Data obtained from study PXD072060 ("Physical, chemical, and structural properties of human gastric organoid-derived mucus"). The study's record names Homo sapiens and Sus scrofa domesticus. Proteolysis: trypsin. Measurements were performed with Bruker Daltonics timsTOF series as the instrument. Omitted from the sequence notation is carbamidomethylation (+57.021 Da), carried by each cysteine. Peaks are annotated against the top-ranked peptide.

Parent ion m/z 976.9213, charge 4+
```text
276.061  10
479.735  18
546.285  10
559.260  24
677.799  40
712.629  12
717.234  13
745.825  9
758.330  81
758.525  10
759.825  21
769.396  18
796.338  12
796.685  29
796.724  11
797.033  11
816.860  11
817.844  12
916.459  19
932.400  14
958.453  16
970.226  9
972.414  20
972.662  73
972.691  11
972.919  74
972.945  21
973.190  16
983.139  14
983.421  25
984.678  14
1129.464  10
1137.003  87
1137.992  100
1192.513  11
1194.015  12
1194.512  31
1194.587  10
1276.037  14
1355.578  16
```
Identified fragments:
y8^2 479.735
b5 559.260
y18^3 758.330
b7 769.396
int(PLFCDY) 796.338
y19^3 796.685
b8 916.459
y8 958.453
parent-H2O^4 972.414
parent-NH3^4 972.662
parent-NH3^4+i 972.919
y18^2 1137.003
y19^2 1194.512
y20^2 1276.037
Possible identities:
* TPSICPLFCDYYN[Deamidated]PEGQCEWHYQPCGVPCLR | very low, 30%
* TPSICPLFCDYYNPEGQCEWHYQPCGVPCLR with an M+1 precursor | very low, 25%
Either deamidation, or the instrument picked a heavier isotope.
Neutral mass: 3903.656 Da